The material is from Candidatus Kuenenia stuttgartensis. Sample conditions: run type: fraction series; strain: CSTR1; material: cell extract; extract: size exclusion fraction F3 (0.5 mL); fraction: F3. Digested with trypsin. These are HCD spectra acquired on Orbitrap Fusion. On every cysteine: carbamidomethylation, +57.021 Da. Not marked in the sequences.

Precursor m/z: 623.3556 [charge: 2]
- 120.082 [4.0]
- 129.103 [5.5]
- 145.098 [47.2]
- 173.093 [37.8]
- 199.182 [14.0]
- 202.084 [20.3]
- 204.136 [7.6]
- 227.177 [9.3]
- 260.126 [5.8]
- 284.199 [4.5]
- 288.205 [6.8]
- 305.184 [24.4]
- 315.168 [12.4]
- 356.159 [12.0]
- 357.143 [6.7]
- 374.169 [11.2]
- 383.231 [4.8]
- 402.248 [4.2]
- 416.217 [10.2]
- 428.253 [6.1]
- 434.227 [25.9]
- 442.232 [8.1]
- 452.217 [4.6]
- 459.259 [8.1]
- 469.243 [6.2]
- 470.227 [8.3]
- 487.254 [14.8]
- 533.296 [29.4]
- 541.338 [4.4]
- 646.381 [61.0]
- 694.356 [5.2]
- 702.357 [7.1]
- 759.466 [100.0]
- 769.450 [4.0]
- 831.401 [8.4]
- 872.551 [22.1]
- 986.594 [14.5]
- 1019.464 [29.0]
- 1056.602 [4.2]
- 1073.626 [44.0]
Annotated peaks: 204.136 (y2 +GK); 305.184 (y3 +T); 434.227 (y4 +E); 533.296 (y5 +V); 646.381 (y6 +L); 759.466 (y7 +I); 872.551 (y8 +I); 986.594 (y9 +N); 1073.626 (y10 +S); 173.093 (b2 +TA); 260.126 (b3 +S); 374.169 (b4 +N); 487.254 (b5 +I); 129.103 (y1-H2O); 416.217 (y4-H2O); 1056.602 (y10-NH3); 356.159 (b4-H2O); 357.143 (b4-NH3); 469.243 (b5-H2O); 470.227 (b5-NH3); 145.098 (a2); 459.259 (a5); 199.182 (internal II-CO); 202.084 (internal SN); 227.177 (internal II); 315.168 (internal SNI); 428.253 (internal SNII)
Top candidate: TASNIILVETGK
How sure: 99%
Modifications: none | Chemical formula: C54H96N14O19 | Mass error: -0.8 ppm | Share of listed intensity explained: 86% | Protein match: S-layer protein (KsCSTR_09970, A0A6G7GLF5) | Protein's organism: Kuenenia stuttgartiensis | Observed mass: 1244.697 Da | Termini: one end was not made by the enzyme | Order not fixed by the main ion series: T1-A2, G11-K12